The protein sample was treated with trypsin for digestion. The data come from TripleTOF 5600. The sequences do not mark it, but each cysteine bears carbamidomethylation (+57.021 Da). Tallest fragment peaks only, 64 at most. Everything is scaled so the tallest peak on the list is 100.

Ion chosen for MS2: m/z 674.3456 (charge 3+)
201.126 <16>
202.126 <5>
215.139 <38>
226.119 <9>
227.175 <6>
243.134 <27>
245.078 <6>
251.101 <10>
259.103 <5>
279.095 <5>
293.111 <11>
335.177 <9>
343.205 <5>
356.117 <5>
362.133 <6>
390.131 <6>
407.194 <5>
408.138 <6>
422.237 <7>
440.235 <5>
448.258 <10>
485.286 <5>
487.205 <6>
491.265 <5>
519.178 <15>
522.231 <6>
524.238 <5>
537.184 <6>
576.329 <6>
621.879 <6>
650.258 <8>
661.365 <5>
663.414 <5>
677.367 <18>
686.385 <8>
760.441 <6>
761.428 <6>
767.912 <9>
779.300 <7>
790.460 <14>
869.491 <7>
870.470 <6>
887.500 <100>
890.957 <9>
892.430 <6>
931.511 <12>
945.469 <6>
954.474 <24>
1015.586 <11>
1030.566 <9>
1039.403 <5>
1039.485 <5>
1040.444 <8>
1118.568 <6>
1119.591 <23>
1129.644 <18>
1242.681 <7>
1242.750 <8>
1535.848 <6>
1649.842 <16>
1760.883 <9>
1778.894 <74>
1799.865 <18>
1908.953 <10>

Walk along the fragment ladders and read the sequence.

Precursor (3+) at m/z 674.3456: neutral mass 2020.015 Da.

y ladder (C-terminus first), start = water + proton (19.018):
y 335.177: +316.159 = residues left unassigned
y 448.258: +113.081 = L/I
y 576.329: +128.071 = Q
y 677.367: +101.038 = T
y 790.460: +113.093 = L/I
y 887.500: +97.040 = P
y 1015.586: +128.086 = K
y 1129.644: +114.058 = N
y 1649.842: +520.198 = residues left unassigned
y 1778.894: +129.052 = E
The gap from the last y ion to the whole peptide (MH+) is 242.13, which corresponds to a gap that could be E + L/I, or K + N

b fragments, read from the N-terminus, starting with one proton (1.007):
b2 243.134: +242.127 = a gap that could be E + L/I, or K + N
b4 487.205: +244.071 = a gap that could be D + E, or M(+15.99) + P
b5 650.258: +163.053 = Y
b6 779.300: +129.042 = E

Joining the ladders at b 487.205 and y 1649.842: 115.02 = D
Joining the ladders at b 779.300 and y 1129.644: 113.09 = L/I

These singly charged ions give only part of the sequence: <242.127>EDYELNKPLTQL<316.159>. Each L may be isoleucine.

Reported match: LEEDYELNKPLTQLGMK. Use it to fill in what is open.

The gap of 242.127 is LE, calculated 242.127.
The gap of 316.159 is GMK, calculated 316.157.
Whole peptide: calculated 2020.019 Da, measured 2020.015.

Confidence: very high
Annotated peaks:
  335.177 y3+
  448.258 y4+
  576.329 y5+
  677.367 y6+
  790.460 y7+
  887.500 y8+
  1015.586 y9+
  1129.644 y10+
  686.385 y12++
  767.912 y13++
  1649.842 y14+
  1778.894 y15+
  954.474 y16++
  243.134 b2+
  487.205 b4+
  650.258 b5+
  779.300 b6+
  869.491 y8-H2O+
  870.470 y8-NH3+
  1760.883 y15-H2O+
  945.469 y16-H2O++
  215.139 a2+
  245.078 int ED
  251.101 int DY-CO
  279.095 int DY
  293.111 int YE
  390.131 int EDY-H2O
  408.138 int EDY
  537.184 int EEDY